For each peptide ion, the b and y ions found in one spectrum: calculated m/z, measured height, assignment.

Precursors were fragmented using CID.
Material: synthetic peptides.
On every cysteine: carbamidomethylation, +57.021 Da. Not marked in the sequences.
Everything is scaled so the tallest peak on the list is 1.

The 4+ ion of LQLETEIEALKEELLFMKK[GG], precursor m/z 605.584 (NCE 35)
242.150[0.10] "b2"|260.649[0.01] "y3++"|261.156[0.02] "y1"|
334.183[0.17] "y4++"|355.234[0.02] "b3"|389.251[0.13] "y2"|
390.725[0.09] "y5++"|427.241[0.01] "y9+++"|484.277[0.02] "b4"|
488.615[0.01] "y11+++"|520.291[0.33] "y3"|531.629[0.02] "y12+++"|
569.323[0.03] "y13+++"|576.310[0.01] "y8++"|585.324[0.05] "b5"|
634.858[0.02] "b11++"|640.358[0.03] "y9++"|646.020[0.02] "y15+++"|
667.360[0.60] "y4"|689.034[0.09] "y16+++"|696.900[0.05] "y10++"|
699.380[0.07] "b12++"|714.367[0.06] "b6"|720.394[0.07] "b18+++"|
726.729[1.00] "y17+++"|732.418[0.11] "y11++"|763.901[0.33] "b13++"|
769.415[0.23] "y18+++"|780.444[0.09] "y5"|796.939[0.13] "y12++"|
820.443[0.29] "b14++"|827.451[0.03] "b7"|853.482[0.02] "y13++"|
876.985[0.05] "b15++"|918.003[0.02] "y14++"|950.519[0.03] "b16++"|
956.494[0.02] "b8"|968.527[0.04] "y15++"|1027.531[0.03] "b9"|
1033.048[0.03] "y16++"|1140.615[0.05] "b10"

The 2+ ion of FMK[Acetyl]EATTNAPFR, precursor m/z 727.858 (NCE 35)
279.116[0.03] "b2"|322.187[0.02] "y2"|353.188[0.01] "y6++"|
419.240[1.00] "y3"|449.222[0.51] "b3"|490.277[0.46] "y4"|
578.264[0.25] "b4"|588.804[0.79] "y10++"|604.320[0.31] "y5"|
649.301[0.22] "b5"|654.324[0.11] "y11++"|705.368[0.46] "y6"|
750.349[0.11] "b6"|806.416[0.55] "y7"|851.397[0.07] "b7"|
877.453[0.62] "y8"|965.440[0.17] "b8"|1006.495[0.81] "y9"|
1036.477[0.55] "b9"|1133.530[0.02] "b10"|1176.601[0.21] "y10"|
1280.598[0.05] "b11"

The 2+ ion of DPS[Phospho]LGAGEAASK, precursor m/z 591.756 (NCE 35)
213.087[0.07] "b2"|234.145[0.07] "y2"|305.182[0.05] "y3"|
376.219[0.11] "y4"|380.085[0.06] "b3"|402.217[0.02] "y9++"|
485.716[0.07] "y10++"|493.169[0.06] "b4"|505.262[0.05] "y5"|
534.242[0.30] "y11++"|550.191[0.11] "b5"|562.283[0.29] "y6"|
621.228[0.12] "b6"|633.320[0.22] "y7"|678.249[0.02] "b7"|
690.342[1.00] "y8"|803.426[0.12] "y9"|807.292[0.04] "b8"|
878.329[0.03] "b9"|949.366[0.05] "b10"|970.424[0.05] "y10"|
1036.398[0.02] "b11"

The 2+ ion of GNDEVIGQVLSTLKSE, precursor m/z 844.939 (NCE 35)
287.099[0.02] "b3"|363.187[0.25] "y3"|416.141[0.05] "b4"|
438.755[0.02] "y8++"|476.271[0.09] "y4"|515.210[0.14] "b5"|
531.295[0.01] "y10++"|577.319[0.21] "y5"|587.838[0.01] "y11++"|
628.294[0.22] "b6"|637.372[0.02] "y12++"|664.351[1.00] "y6"|
685.315[0.08] "b7"|701.893[0.03] "y13++"|727.896[0.05] "b14++"|
759.406[0.07] "y14++"|771.412[0.31] "b15++"|777.435[0.50] "y7"|
813.374[0.36] "b8"|816.428[0.17] "y15++"|876.504[0.18] "y8"|
912.442[0.23] "b9"|1004.562[0.15] "y9"|1025.526[0.69] "b10"|
1061.584[0.92] "y10"|1112.558[0.18] "b11"|1174.668[0.55] "y11"|
1213.606[0.08] "b12"|1273.736[0.13] "y12"|1326.690[0.32] "b13"|
1402.779[0.02] "y13"|1454.785[0.16] "b14"

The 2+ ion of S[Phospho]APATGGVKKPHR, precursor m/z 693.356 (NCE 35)
312.178[0.06] "y2"|407.133[0.02] "b4"|409.231[0.50] "y3"|
439.770[0.03] "y8++"|490.293[0.04] "y9++"|537.326[0.23] "y4"|
565.202[0.54] "b6"|574.338[1.00] "y11++"|606.300[0.11] "b12++"|
609.857[0.71] "y12++"|622.223[0.10] "b7"|665.421[0.21] "y5"|
764.489[0.04] "y6"|821.510[0.04] "y7"|849.387[0.07] "b9"|
878.532[0.19] "y8"|977.482[0.08] "b10"|979.580[0.09] "y9"|
1050.617[0.06] "y10"|1211.593[0.04] "b12"

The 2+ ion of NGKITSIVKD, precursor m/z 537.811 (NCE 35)
262.140[0.40] "y2"|281.166[0.09] "y5++"|300.167[0.11] "b3"|
361.208[0.18] "y3"|388.232[0.04] "y7++"|407.245[0.07] "b8++"|
413.251[0.23] "b4"|452.279[0.37] "y8++"|471.293[0.16] "b9++"|
474.292[0.09] "y4"|480.790[0.51] "y9++"|514.298[0.23] "b5"|
561.324[0.14] "y5"|601.330[0.05] "b6"|662.372[0.53] "y6"|
714.414[0.28] "b7"|775.456[0.67] "y7"|813.483[1.00] "b8"|
903.551[0.04] "y8"|941.578[0.05] "b9"|960.572[0.04] "y9"

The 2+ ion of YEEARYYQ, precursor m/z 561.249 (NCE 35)
293.113[0.51] "b2"|310.140[0.12] "y2"|415.196[0.01] "y6++"|
422.156[0.10] "b3"|473.203[0.08] "y3"|488.214[0.05] "b7++"|
493.193[0.04] "b4"|629.304[0.11] "y4"|649.294[0.13] "b5"|
700.341[0.28] "y5"|812.357[0.23] "b6"|829.384[1.00] "y6"|
958.427[0.06] "y7"|975.421[0.57] "b7"

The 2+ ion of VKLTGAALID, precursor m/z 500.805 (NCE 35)
228.171[0.11] "b2"|247.129[0.23] "y2"|285.684[0.02] "b6++"|
341.255[0.13] "b3"|360.213[0.09] "y3"|377.745[0.23] "b8++"|
431.250[0.19] "y4"|434.287[0.75] "b9++"|442.302[0.48] "b4"|
451.271[0.04] "y9++"|559.309[0.56] "y6"|570.361[0.30] "b6"|
641.398[0.25] "b7"|660.356[0.10] "y7"|754.482[1.00] "b8"|
773.440[0.27] "y8"|867.566[0.33] "b9"|901.535[0.02] "y9"

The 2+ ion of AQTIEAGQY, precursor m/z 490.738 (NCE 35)
182.081[0.47] "y1"|200.103[0.04] "b2"|310.140[0.04] "y2"|
671.336[0.09] "b7"|781.373[0.09] "y7"|799.394[1.00] "b8"

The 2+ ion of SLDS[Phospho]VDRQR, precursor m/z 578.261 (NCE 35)
175.119[0.19] "y1"|201.123[0.07] "b2"|287.656[0.04] "y4++"|
303.178[0.13] "y2"|337.191[0.12] "y5++"|420.690[0.23] "y6++"|
427.176[0.01] "b7++"|459.279[1.00] "y3"|478.203[1.00] "y7++"|
582.217[0.04] "b5"|673.374[0.08] "y5"|697.244[0.13] "b6"|
840.372[0.08] "y6"|853.345[0.03] "b7"|955.399[0.16] "y7"|
981.404[0.21] "b8"

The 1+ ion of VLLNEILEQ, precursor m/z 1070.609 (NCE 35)
326.244[0.01] "b3"|389.203[0.03] "y3"|502.287[0.07] "y4"|
569.329[0.18] "b5"|631.330[0.06] "y5"|682.413[0.55] "b6"|
745.373[0.08] "y6"|795.497[0.43] "b7"|858.457[0.12] "y7"|
924.540[1.00] "b8"|971.541[0.11] "y8"

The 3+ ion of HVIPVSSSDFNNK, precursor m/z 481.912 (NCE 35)
175.613[0.06] "b3++"|224.139[0.16] "b4++"|237.135[0.04] "b2"|
261.156[0.10] "y2"|273.674[0.14] "b5++"|317.190[0.25] "b6++"|
319.151[0.04] "y5++"|350.219[0.23] "b3"|360.706[0.13] "b7++"|
362.667[0.23] "y6++"|375.199[0.22] "y3"|404.222[0.29] "b8++"|
406.183[0.72] "y7++"|447.271[0.18] "b4"|449.699[1.00] "y8++"|
461.735[0.77] "b9++"|522.267[0.67] "y4"|535.269[0.19] "b10++"|
546.340[0.80] "b5"|547.759[0.29] "y10++"|592.291[0.04] "b11++"|
604.301[0.01] "y11++"|633.372[0.40] "b6"|637.294[0.70] "y5"|
649.312[0.07] "b12++"|720.404[0.12] "b7"|724.326[0.34] "y6"|
807.436[0.02] "b8"|811.358[0.12] "y7"|898.390[0.16] "y8"|
922.463[0.06] "b9"|1094.511[0.02] "y10"